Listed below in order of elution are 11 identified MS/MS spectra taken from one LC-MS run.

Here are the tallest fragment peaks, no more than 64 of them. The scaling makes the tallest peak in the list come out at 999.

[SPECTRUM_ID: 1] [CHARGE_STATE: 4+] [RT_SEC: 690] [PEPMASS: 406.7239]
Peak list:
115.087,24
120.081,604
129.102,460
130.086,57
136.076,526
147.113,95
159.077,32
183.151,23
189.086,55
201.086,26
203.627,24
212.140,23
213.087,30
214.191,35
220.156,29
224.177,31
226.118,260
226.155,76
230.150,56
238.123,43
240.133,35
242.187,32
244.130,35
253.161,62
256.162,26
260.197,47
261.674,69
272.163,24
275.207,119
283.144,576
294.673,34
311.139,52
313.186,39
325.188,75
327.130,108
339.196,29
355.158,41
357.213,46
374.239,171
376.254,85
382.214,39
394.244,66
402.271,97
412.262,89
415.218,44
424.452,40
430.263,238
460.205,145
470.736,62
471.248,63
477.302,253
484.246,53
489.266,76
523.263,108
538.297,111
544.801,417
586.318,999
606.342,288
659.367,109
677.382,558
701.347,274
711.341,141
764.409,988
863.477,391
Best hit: YFPKPQVSAETTKK [0.99]
Backbone bonds with an ion: 10 of 13
Fragment annotation: 120.081 immonium F, 129.102 y1-H2O, 130.086 y1-NH3, 136.076 immonium Y, 147.113 y1, 159.077 internal SA, 201.086 internal AE, 226.118 internal PQ, 226.155 internal PK, 230.150 y4-H2O 2+, 275.207 y2, 283.144 a2, 294.673 y5-H2O 2+, 311.139 b2, 325.188 internal PQV, 339.196 y6 2+, 376.254 y3, 477.302 y4, 544.801 y10 2+, 606.342 y5, 659.367 y6-H2O, 677.382 y6, 764.409 y7, 863.477 y8

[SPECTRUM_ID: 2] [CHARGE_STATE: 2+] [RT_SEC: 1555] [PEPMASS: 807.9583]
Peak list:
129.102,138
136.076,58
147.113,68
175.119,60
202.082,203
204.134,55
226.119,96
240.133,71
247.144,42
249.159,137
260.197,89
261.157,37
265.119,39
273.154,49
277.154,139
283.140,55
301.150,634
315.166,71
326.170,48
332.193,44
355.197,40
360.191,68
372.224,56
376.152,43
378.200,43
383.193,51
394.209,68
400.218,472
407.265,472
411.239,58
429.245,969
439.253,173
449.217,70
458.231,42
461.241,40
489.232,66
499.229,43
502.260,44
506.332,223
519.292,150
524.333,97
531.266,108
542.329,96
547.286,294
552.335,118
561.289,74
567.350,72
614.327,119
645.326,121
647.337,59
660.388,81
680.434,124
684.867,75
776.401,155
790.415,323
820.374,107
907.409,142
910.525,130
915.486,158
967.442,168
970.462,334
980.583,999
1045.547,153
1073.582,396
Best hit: LYTEKPDLLLPQGK [0.99]
Backbone bonds with an ion: 8 of 13
Fragment annotation: 129.102 y1-H2O, 136.076 immonium Y, 147.113 y1, 204.134 y2, 249.159 a2, 277.154 b2, 283.140 internal PQG, 315.166 y3-NH3, 326.170 internal PDL, 332.193 y3, 355.197 internal EKP, 360.191 b3-H2O, 378.200 b3, 429.245 y4, 439.253 internal PDLL, 489.232 b4-H2O, 542.329 y5, 552.335 internal PDLLL, 980.583 y9, 1073.582 b9

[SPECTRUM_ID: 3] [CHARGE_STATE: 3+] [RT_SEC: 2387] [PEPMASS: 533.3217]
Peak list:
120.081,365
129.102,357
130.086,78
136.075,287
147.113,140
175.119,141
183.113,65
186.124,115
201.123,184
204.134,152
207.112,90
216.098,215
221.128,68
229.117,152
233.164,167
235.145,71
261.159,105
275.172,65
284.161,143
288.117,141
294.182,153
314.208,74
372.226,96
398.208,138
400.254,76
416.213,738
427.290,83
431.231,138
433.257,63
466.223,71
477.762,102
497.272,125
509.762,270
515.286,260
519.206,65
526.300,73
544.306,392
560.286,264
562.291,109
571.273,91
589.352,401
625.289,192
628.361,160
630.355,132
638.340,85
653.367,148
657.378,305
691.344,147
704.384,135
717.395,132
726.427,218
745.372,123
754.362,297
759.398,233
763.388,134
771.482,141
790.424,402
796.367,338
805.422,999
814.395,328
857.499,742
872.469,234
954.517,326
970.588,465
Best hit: IDTGKLLSLLKPDGK [0.99]
Backbone bonds with an ion: 8 of 14
Fragment annotation: 129.102 y1-H2O, 130.086 y1-NH3, 147.113 y1, 186.124 y2-H2O, 201.123 a2, 204.134 y2, 229.117 b2, 314.208 internal LLS, 398.208 y4-H2O, 400.254 internal TGKL, 416.213 y4, 427.290 internal LLSL, 497.272 b5-H2O, 515.286 b5, 526.300 y5-H2O, 544.306 y5, 628.361 b6, 726.427 b14 2+, 857.499 y8, 970.588 y9

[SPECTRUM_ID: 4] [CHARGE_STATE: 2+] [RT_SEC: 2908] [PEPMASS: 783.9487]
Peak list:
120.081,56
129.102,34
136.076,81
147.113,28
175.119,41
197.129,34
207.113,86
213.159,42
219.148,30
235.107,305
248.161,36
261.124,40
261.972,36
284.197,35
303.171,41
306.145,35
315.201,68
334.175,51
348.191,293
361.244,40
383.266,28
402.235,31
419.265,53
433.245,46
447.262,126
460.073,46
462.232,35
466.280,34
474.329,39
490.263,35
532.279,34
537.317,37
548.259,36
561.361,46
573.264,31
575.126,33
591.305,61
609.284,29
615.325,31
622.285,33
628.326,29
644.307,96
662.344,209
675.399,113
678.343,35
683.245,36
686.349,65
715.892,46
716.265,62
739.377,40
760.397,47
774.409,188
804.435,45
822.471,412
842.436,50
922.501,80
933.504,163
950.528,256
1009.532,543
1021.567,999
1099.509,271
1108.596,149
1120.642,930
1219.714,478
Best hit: YAIVVAQFNSLITK [0.99]
Backbone bonds with an ion: 12 of 13
Fragment annotation: 120.081 immonium F, 129.102 y1-H2O, 136.076 immonium Y, 147.113 y1, 207.113 a2, 213.159 internal IV, 235.107 b2, 248.161 y2, 284.197 internal AIV, 348.191 b3, 361.244 y3, 383.266 internal AIVV, 419.265 a4, 447.262 b4, 462.232 internal FNSL, 474.329 y4, 561.361 y5, 675.399 y6, 822.471 y7, 933.504 y8-NH3, 950.528 y8, 1021.567 y9, 1120.642 y10, 1219.714 y11

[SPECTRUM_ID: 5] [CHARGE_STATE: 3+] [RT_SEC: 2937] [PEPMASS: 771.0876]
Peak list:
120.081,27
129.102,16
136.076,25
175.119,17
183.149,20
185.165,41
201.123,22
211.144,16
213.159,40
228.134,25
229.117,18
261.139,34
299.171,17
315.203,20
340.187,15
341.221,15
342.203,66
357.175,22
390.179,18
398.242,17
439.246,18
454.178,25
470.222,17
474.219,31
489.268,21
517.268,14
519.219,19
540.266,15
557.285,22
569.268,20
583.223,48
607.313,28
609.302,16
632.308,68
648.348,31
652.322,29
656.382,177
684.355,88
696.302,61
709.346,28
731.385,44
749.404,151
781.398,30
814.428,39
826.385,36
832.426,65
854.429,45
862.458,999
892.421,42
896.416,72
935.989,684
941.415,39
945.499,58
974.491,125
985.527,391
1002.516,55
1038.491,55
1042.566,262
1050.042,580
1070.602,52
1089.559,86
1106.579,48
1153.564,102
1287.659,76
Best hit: VLEVFPEADRLPPQIFVEGR [0.99]
Backbone bonds with an ion: 11 of 19
Fragment annotation: 120.081 immonium F, 175.119 y1, 183.149 internal LP-CO, 185.165 a2, 201.123 internal EV-CO, 211.144 internal LP, 213.159 b2, 229.117 internal EV, 342.203 b3, 489.268 internal LEVF, 569.268 internal PEADR, 607.313 y5, 656.382 y11 2+, 749.404 y13 2+, 814.428 b7, 862.458 y15 2+, 935.989 y16 2+, 945.499 y8, 985.527 y17 2+, 1042.566 y9, 1050.042 y18 2+, 1106.579 y19 2+

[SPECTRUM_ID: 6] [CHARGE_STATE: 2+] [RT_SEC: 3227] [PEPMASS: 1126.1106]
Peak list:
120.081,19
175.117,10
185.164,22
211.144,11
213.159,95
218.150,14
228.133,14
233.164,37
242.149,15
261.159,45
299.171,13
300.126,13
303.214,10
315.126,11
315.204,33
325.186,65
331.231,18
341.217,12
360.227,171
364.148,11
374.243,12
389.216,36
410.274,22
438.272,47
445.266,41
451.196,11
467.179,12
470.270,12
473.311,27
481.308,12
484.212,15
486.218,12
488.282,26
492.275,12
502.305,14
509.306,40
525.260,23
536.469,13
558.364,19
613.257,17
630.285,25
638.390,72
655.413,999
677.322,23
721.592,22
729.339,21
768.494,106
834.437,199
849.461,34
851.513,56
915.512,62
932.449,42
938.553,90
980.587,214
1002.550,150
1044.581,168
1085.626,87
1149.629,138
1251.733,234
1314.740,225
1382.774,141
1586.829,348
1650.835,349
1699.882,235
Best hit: VLFLQGGASTQFSM(ox)IPLNLAK [0.99]
Backbone bonds with an ion: 11 of 20
Fragment annotation: 120.081 immonium F, 185.164 a2, 211.144 internal IP, 213.159 b2, 218.150 y2, 228.133 internal LN, 233.164 internal LF-CO, 242.149 internal LQ, 261.159 internal LF, 299.171 internal LQG, 325.186 internal PLN, 331.231 y3, 341.217 internal LNL, 360.227 b3, 374.243 internal LFL, 389.216 internal FLQ, 438.272 internal IPLN, 473.311 b4, 502.305 internal LFLQ, 509.306 internal PLNLA, 558.364 y5, 638.390 y6-NH3, 655.413 y6, 768.494 y7, 1002.550 y9, 1085.626 y10-CH4SO, 1149.629 y10, 1314.740 y12-CH4SO, 1650.835 y16

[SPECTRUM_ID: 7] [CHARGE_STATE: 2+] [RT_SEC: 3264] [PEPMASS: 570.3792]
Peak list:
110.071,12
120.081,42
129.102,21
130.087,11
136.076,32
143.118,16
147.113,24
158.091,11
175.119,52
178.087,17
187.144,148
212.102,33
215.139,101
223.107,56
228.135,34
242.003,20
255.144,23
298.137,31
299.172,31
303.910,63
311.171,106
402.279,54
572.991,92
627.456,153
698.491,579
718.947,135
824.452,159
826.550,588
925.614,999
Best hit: TLVQALILLR [0.99]
Backbone bonds with an ion: 5 of 9
Fragment annotation: 158.091 y1-NH3, 175.119 y1, 187.144 a2, 215.139 b2, 228.135 internal VQ, 299.172 internal VQA, 627.456 y5, 698.491 y6, 826.550 y7, 925.614 y8

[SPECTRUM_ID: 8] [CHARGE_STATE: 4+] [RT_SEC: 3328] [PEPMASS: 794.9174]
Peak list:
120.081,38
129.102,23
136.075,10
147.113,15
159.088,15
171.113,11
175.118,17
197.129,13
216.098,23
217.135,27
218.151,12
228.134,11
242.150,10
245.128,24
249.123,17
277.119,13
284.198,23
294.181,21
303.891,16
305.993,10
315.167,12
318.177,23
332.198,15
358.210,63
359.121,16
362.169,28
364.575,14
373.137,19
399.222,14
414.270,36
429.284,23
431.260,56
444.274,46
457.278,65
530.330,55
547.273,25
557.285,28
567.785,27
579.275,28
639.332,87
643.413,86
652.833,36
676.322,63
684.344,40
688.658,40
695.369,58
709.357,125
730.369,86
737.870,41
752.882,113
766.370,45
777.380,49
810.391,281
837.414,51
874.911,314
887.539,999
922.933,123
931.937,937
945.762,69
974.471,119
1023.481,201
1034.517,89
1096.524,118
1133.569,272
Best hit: FEESRKELDGLLSDENLSQVPFLVLGNK [0.99]
Backbone bonds with an ion: 15 of 27
Fragment annotation: 120.081 immonium F, 129.102 y1-H2O, 147.113 y1, 171.113 internal GL, 197.129 internal VP, 216.098 internal SQ, 217.135 internal PF-CO, 228.134 internal NL, 245.128 internal PF, 249.123 a2, 277.119 b2, 284.198 internal GLL, 315.167 internal NLS, 318.177 y3, 358.210 internal PFL, 359.121 internal DEN, 399.222 internal LDGL, 431.260 y4, 444.274 y8 2+, 457.278 internal VPFL, 530.330 y5, 567.785 b9 2+, 643.413 y6, 652.833 b11 2+, 709.357 b12 2+, 752.882 b13 2+, 777.380 b6, 810.391 b14 2+, 874.911 b15 2+, 887.539 y8, 922.933 b16-H2O 2+, 931.937 b16 2+, 1023.481 b18-NH3 2+

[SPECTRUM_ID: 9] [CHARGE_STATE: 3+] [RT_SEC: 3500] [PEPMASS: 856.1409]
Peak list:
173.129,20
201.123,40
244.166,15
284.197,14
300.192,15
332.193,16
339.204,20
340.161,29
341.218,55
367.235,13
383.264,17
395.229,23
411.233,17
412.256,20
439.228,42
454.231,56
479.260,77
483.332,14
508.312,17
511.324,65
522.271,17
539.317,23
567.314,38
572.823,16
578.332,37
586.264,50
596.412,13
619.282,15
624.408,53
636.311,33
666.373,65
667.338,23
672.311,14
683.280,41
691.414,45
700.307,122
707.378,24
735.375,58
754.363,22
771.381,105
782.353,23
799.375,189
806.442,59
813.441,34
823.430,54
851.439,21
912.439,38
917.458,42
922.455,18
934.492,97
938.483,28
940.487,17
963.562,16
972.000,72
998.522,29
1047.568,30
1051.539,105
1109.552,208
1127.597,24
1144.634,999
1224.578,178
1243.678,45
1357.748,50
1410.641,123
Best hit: LVQIGIPGGGAVM(ox)NVPLQDLVFGQK [0.99]
Backbone bonds with an ion: 12 of 24
Fragment annotation: 284.197 internal IGI, 332.193 y3, 339.204 internal PLQ, 340.161 internal PGGGA, 341.218 b3, 412.256 internal QIGI, 439.228 internal PGGGAV, 454.231 internal PLQD, 479.260 y4, 483.332 a5, 511.324 b5, 567.314 internal PLQDL, 572.823 y10 2+, 578.332 y5, 596.412 a6, 624.408 b6, 691.414 y6, 806.442 y7, 934.492 y8, 963.562 b11, 972.000 y19 2+, 1144.634 y10, 1357.748 y12

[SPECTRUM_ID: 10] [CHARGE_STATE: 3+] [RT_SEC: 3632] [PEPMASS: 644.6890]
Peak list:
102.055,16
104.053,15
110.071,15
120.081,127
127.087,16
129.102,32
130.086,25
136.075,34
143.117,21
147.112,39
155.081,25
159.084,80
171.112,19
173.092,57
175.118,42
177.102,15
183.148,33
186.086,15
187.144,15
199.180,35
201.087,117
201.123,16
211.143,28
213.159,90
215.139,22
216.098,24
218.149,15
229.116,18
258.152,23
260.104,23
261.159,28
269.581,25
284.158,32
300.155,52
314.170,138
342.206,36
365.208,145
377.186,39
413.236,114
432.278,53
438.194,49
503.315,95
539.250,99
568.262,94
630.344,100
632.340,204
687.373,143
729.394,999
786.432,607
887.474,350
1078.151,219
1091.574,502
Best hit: AELVLLAMGFTGPEATLAK [0.99]
Backbone bonds with an ion: 11 of 18
Fragment annotation: 102.055 immonium E, 104.053 immonium M, 120.081 immonium F, 127.087 internal GP-CO, 129.102 y1-H2O, 130.086 y1-NH3, 147.112 y1, 155.081 internal GP, 173.092 a2, 187.144 internal TL-CO, 201.087 b2, 201.123 y2-NH3, 213.159 internal LV, 215.139 internal TL, 218.149 y2, 260.104 internal AMG, 314.170 b3, 365.208 y7 2+, 413.236 b4, 432.278 y4, 503.315 y5, 786.432 y8, 887.474 y9, 1091.574 y11

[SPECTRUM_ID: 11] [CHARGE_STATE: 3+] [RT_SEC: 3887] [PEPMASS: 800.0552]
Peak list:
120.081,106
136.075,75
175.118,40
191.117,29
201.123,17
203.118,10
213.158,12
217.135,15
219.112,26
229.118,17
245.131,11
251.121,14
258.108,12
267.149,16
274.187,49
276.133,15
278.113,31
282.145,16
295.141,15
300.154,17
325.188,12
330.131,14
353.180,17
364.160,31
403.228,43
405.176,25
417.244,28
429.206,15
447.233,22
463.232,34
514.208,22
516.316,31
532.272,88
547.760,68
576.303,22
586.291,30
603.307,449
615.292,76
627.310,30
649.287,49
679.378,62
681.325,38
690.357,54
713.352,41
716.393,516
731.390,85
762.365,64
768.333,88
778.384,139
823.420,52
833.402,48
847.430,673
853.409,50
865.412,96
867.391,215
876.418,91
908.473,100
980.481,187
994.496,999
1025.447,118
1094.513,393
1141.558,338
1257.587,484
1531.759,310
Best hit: FAGEPEHVINYFFMIAEEVR [0.99]
Backbone bonds with an ion: 16 of 19
Fragment annotation: 120.081 immonium F, 136.075 immonium Y, 175.118 y1, 191.117 a2, 201.123 internal EV-CO, 213.158 internal VI, 217.135 internal MI-CO, 219.112 b2, 229.118 internal EV, 245.131 internal MI, 258.108 internal AGE, 267.149 internal FF-CO, 274.187 y2, 276.133 b3, 278.113 internal NY, 295.141 internal FF, 330.131 internal AEE, 364.160 internal PEH, 403.228 y3, 405.176 b4, 463.232 internal FMIA, 532.272 y4, 547.760 b10 2+, 603.307 y5, 690.357 internal PEHVIN, 716.393 y6, 768.333 b7, 847.430 y7, 867.391 b8, 980.481 b9, 994.496 y8, 1094.513 b10, 1141.558 y9, 1257.587 b11, 1531.759 y12

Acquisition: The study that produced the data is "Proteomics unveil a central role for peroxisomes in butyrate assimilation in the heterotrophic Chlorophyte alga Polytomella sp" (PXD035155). This sample is of Polytomella sp. SAG 198.80 origin. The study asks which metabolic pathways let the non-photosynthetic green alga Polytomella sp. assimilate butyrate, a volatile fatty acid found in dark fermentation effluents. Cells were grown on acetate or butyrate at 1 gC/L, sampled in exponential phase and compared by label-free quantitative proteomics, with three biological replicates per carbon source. Recorded for this sample: strain: SAG 198.80; material: cells; medium: HBP medium with butyrate (1 gC/L); time: exponential growth phase. The digesting enzyme was trypsin. Run on Q Exactive HF.